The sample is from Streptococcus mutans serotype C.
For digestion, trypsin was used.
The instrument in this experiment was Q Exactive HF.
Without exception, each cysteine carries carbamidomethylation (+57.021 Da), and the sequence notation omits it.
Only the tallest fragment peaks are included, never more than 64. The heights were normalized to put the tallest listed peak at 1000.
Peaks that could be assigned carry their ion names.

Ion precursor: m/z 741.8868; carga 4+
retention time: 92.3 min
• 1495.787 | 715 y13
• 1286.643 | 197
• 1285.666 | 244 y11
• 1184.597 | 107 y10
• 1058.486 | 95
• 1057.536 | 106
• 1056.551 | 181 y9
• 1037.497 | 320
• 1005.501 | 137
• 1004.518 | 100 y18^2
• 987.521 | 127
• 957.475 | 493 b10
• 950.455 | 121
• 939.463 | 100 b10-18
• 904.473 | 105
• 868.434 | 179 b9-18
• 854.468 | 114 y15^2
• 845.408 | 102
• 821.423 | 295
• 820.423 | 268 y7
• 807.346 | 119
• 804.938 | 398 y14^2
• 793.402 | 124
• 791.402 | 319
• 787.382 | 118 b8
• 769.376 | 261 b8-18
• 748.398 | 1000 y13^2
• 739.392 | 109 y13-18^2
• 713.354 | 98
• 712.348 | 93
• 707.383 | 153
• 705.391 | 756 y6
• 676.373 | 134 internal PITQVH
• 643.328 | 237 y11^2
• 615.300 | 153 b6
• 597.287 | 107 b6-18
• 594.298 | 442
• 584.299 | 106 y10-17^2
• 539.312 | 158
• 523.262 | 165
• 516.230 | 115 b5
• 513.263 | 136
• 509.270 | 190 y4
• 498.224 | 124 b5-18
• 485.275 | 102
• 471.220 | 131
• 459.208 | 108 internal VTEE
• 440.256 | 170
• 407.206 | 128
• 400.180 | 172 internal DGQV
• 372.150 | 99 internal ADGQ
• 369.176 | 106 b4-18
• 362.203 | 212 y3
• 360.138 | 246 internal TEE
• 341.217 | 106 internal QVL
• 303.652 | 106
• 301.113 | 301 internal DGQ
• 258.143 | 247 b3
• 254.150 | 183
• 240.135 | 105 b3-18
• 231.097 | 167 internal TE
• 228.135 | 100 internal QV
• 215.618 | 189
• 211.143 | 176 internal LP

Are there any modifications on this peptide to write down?
No.

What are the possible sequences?
GVTEEVATVADGQVLPITQVHDPVFSQK
Certainty: 0.99
Looks chimeric with: YSAEIQDPATLSENIANAYR/3 at m/z 742.69, with y4 523.262 | y5 594.298 | y6 707.383 | b7 807.346 | y7 821.423 | y9 1037.497